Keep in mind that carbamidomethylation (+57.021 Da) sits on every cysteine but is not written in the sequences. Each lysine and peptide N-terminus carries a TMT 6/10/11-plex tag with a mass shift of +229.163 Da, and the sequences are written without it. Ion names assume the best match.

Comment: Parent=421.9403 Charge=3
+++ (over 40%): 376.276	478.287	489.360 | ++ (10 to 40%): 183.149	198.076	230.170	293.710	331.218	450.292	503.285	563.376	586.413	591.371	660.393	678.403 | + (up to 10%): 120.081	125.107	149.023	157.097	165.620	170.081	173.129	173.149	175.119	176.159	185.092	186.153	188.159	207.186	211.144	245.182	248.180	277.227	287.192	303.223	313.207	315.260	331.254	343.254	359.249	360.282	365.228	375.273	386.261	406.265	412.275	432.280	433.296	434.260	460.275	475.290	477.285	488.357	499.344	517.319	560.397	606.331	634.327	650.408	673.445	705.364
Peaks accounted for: y1 +K at 376.28 | y2 +I at 489.36 | y2^2 at 245.18 | y3 +P at 586.41 | y3^2 at 293.71 | y4 +S at 673.45 | b1 +T at 331.22 | b2 +F at 478.29 | b3 +I at 591.37 | b4 +S at 678.40 | y1-17 at 359.25 | b2-18 at 460.28 | b4-18 at 660.39 | a1 at 303.22 | a2 at 450.29 | a3 at 563.38 | a4 at 650.41 | int SP-28 at 157.10 | int PI-28 at 183.15 | int SP at 185.09 | int PI at 211.14 | F immonium at 120.08 | whole tag at 230.17
Best match: TFISPIK, 99%
Mods: only the fixed ones; Monoisotopic mass: 1262.8004 Da; Precursor error: -1.1 ppm; Bond coverage: 6 of 6; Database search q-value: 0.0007; Protein: Complement C3 (C3, P01024); Observed mass: 1262.799 Da

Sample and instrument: The analysed material came from Homo sapiens. Recorded for this sample: material: lung tissue; clinical group: never-smoker lung adenocarcinoma without EGFR or ALK alteration; extract: tryptic peptides, high-pH reversed-phase fraction, global proteome; fraction: 3. Digest: trypsin. The mass spectrometer used was Q Exactive, with HCD as the fragmentation method.